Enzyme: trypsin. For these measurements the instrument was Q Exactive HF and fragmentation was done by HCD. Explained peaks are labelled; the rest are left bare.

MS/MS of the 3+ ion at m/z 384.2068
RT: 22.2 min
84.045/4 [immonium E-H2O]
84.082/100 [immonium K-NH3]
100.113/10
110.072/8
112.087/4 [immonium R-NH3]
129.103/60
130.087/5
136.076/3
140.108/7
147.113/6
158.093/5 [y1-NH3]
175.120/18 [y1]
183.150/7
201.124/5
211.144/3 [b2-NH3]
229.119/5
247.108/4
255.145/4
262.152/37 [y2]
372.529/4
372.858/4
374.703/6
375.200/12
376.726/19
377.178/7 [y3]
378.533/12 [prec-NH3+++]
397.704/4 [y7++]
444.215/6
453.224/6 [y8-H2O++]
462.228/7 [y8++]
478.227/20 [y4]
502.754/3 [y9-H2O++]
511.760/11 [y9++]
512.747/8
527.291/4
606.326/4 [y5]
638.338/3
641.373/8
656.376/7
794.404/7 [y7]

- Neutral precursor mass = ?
  (m/z − 1.00728) × 3 = 1149.599 Da.

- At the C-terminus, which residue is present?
  Arginine, written R.

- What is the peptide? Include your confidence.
  KVESTKTDSR (very high)

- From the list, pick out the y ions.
  y1, y2, y3, y4, y5, y7, y8 and y9.